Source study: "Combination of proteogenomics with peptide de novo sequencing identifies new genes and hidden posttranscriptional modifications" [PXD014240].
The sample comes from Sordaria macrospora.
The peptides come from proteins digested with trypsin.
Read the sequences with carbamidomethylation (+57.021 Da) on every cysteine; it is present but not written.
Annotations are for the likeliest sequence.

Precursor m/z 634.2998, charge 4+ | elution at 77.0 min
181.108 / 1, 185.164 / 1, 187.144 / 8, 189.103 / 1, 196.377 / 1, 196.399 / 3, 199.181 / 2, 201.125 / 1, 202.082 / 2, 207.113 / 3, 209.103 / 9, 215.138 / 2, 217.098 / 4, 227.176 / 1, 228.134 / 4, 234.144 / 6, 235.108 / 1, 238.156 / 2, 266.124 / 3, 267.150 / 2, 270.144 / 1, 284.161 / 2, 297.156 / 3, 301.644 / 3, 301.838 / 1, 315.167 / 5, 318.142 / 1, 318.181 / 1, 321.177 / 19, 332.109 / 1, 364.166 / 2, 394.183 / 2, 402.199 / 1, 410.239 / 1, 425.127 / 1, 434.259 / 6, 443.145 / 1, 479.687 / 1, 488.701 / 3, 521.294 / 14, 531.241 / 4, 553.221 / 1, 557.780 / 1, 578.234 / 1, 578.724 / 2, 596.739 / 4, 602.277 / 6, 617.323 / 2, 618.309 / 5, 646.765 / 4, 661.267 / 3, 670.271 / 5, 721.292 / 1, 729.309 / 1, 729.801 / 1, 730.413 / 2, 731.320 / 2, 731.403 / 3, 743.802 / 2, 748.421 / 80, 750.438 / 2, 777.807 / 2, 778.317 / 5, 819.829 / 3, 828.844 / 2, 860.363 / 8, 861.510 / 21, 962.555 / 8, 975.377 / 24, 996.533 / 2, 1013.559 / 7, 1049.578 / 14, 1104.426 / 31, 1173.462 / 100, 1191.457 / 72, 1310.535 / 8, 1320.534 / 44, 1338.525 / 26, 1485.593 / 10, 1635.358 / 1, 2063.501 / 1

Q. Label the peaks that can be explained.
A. 234.14 = y2 +SK; 321.18 = y3 +S; 434.26 = y4 +L; 521.29 = y5 +S; 748.42 = y7 +LN; 861.51 = y8 +I; 962.56 = y9 +T; 1049.58 = y10 +S; 209.10 = b2 +HA; 394.18 = b4 +AN; 531.24 = b5 +H; 266.12 = b5²⁺; 602.28 = b6 +A; 301.64 = b6²⁺; 731.32 = b7 +E; 860.36 = b8 +E; 975.38 = b9 +D; 1104.43 = b10 +E; 1191.46 = b11 +S; 1338.53 = b12 +F; 1485.59 = b13 +F; 617.32 = y6-H2O; 618.31 = y6-NH3; 730.41 = y7-H2O; 731.40 = y7-NH3; 479.69 = b9-NH3²⁺; 1173.46 = b11-H2O; 1320.53 = b12-H2O; 661.27 = b12-NH3²⁺; 777.81 = b14-H2O²⁺; 778.32 = b14-NH3²⁺; 828.84 = b15-NH3²⁺; 181.11 = a2; 1310.54 = a12; 187.14 = int TI-CO; 199.18 = int IL-CO; 201.13 = int SL; 202.08 = int NS; 207.11 = int SF-CO; 215.14 = int TI; 217.10 = int SF-H2O; 227.18 = int IL; 228.13 = int LN; 235.11 = int SF; 297.16 = int LNS-H2O; 315.17 = int LNS; 332.11 = int DES; 402.20 = int NSLS

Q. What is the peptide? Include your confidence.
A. HAANHAEEDESFFSTILNSLSSK
Certainty: near certain, 99%
Alternative assignments: none

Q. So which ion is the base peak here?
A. The ion b11-H2O gives the peak at m/z 1173.462; it corresponds to the first 11 residues (HAANHAEEDES), charge 1+ after loss of water.